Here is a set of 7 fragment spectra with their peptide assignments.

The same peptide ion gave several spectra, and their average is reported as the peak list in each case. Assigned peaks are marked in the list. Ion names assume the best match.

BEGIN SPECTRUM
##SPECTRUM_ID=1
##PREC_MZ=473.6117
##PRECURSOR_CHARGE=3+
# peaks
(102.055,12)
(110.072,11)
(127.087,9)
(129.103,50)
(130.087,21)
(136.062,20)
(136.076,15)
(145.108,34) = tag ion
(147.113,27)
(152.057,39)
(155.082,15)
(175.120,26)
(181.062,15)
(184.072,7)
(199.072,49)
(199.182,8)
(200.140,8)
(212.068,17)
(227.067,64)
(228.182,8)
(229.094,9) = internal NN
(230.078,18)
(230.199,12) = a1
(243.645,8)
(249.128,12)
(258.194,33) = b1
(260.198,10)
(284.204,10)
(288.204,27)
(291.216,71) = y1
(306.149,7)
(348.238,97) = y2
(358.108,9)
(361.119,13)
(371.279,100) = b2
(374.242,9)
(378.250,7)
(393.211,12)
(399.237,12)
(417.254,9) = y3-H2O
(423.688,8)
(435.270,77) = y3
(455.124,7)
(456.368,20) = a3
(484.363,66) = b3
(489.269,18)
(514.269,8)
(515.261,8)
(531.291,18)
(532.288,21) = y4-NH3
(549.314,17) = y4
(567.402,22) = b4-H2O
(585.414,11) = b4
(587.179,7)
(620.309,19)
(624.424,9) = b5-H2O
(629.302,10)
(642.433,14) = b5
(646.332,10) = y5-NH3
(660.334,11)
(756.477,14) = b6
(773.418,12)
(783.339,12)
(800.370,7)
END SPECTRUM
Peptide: [+144.1021]-ILITGNNNSGK[+144.1021], 99%

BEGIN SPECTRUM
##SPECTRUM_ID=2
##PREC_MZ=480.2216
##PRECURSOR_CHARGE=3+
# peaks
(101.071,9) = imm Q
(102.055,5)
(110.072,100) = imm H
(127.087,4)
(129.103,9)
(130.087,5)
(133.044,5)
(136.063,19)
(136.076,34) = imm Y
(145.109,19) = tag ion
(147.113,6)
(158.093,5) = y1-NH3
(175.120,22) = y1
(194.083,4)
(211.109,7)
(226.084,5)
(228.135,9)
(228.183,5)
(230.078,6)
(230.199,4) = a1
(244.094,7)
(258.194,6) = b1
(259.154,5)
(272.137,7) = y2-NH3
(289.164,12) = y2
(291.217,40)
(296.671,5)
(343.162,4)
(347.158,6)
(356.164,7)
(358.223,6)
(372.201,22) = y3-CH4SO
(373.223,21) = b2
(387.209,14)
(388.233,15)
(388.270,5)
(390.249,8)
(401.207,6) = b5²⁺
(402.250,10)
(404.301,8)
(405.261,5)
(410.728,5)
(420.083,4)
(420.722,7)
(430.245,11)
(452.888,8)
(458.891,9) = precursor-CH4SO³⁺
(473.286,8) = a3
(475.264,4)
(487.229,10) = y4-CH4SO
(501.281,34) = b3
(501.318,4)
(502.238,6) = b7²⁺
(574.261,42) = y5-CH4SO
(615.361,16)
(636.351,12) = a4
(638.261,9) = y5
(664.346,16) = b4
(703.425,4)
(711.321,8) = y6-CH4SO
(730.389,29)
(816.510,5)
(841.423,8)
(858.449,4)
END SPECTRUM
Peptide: [+144.1021]-LDQYHSDM[+15.9949]NR, 99%

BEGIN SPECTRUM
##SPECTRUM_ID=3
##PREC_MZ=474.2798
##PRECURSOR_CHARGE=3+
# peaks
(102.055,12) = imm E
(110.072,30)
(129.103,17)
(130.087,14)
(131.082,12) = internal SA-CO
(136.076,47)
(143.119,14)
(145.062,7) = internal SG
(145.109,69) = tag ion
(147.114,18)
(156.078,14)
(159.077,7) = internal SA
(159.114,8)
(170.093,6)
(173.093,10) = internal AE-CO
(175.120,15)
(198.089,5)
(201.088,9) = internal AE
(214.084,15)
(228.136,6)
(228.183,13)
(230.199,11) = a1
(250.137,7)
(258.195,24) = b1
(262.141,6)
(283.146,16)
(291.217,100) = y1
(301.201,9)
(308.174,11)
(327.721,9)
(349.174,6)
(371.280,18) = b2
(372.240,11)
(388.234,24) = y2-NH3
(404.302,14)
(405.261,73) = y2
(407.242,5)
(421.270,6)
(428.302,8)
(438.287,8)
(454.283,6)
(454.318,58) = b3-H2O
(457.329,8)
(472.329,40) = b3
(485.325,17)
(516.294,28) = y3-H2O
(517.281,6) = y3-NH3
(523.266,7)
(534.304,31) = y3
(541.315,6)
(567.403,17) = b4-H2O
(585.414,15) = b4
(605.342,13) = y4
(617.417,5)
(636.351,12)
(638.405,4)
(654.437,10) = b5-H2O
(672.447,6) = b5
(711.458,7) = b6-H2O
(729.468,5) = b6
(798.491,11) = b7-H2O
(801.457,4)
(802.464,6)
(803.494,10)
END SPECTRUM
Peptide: [+144.1021]-ILTLSGSAENK[+144.1021], 99%

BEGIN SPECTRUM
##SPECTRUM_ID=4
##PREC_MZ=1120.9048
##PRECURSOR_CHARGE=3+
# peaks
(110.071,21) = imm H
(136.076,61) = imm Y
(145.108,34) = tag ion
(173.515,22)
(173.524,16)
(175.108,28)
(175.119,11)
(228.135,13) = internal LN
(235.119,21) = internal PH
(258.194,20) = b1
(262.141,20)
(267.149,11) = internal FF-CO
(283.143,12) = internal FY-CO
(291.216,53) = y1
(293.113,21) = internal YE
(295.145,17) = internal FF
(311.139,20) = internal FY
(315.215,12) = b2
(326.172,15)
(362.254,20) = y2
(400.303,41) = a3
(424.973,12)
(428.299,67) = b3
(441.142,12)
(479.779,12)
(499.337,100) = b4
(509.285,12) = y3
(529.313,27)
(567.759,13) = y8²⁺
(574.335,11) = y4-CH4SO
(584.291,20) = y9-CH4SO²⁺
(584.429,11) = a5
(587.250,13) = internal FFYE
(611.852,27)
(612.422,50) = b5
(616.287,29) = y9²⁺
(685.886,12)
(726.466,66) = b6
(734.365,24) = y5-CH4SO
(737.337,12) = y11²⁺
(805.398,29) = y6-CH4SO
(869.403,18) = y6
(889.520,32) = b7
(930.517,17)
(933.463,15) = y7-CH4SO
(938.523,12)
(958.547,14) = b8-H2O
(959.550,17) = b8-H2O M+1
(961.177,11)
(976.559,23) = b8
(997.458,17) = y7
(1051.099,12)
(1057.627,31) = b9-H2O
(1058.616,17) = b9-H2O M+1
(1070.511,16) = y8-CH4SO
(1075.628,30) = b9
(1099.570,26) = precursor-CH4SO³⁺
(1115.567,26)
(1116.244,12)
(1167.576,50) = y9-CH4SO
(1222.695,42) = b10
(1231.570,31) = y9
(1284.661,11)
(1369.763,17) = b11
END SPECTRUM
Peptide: [+144.1021]-LGLALNYSVFFYEILNQPHQAC[+57.0215]EM[+15.9949]AK[+144.1021], 99%

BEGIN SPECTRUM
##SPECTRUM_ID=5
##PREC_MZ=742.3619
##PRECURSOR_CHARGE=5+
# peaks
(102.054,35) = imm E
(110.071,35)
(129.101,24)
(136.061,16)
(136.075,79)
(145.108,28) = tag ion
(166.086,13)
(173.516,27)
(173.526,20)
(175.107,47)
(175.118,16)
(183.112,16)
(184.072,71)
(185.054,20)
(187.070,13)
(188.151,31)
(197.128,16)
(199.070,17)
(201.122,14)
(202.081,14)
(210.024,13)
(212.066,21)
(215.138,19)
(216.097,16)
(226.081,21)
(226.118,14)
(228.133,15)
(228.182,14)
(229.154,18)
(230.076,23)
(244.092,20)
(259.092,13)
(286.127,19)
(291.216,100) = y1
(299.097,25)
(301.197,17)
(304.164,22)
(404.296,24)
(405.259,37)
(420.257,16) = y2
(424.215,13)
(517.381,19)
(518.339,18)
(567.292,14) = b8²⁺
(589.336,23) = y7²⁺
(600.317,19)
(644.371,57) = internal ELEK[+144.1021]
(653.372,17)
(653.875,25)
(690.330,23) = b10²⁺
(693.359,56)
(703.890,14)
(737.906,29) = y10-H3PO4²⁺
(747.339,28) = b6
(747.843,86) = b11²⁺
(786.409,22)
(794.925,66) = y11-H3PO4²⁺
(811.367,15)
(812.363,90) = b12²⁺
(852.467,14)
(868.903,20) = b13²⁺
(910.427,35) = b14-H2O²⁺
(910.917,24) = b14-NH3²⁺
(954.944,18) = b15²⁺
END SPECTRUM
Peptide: [+144.1021]-GNNTTDK[+144.1021]NMDDELTAINS[+79.9663]DLNELEK[+144.1021]EK[+144.1021], 90%

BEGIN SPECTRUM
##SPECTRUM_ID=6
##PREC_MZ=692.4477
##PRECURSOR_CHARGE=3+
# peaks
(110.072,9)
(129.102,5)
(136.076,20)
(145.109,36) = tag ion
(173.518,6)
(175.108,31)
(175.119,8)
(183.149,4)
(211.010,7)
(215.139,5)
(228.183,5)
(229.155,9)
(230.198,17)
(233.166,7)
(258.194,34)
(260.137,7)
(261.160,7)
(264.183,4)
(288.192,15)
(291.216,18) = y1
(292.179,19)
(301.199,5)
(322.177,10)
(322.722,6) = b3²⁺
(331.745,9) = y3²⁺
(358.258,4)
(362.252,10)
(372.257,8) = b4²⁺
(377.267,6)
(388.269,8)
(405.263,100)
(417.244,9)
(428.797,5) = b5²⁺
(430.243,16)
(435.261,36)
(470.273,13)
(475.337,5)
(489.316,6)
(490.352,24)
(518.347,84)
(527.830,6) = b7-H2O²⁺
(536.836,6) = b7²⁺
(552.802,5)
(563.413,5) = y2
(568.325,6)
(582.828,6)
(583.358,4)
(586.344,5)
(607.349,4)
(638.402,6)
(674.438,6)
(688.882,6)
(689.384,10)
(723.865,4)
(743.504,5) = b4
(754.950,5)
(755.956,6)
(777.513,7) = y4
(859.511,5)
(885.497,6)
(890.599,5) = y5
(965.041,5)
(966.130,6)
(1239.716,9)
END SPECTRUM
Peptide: [+144.1021]-K[+144.1021]LNVISEIIDVK[+144.1021]K[+144.1021], 90%

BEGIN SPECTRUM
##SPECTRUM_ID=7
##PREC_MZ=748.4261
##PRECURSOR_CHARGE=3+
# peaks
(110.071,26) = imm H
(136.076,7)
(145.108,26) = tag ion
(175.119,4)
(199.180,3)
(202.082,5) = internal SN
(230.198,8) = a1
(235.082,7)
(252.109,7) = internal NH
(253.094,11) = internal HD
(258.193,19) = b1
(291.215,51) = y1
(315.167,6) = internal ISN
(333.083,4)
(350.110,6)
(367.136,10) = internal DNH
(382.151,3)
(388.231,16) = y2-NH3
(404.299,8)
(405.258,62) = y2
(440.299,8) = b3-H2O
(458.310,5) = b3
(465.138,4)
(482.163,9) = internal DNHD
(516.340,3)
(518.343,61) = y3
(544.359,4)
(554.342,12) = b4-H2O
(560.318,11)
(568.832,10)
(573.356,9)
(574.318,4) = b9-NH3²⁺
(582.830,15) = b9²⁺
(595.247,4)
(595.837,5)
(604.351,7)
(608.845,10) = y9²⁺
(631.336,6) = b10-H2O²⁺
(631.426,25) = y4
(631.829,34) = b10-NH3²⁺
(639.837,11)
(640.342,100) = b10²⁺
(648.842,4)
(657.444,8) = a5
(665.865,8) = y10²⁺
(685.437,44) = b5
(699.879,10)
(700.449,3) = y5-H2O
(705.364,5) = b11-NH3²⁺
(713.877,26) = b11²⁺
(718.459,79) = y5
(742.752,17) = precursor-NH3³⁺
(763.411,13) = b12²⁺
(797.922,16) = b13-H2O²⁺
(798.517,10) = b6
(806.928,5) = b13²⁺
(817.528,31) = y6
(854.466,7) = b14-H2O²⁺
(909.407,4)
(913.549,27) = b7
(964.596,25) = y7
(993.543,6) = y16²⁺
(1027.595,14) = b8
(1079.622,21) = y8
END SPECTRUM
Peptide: [+144.1021]-LISNLLDNHDFVSIINK[+144.1021], 99%

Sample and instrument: This one is from Plasmodium falciparum. Fragment ions were generated by HCD.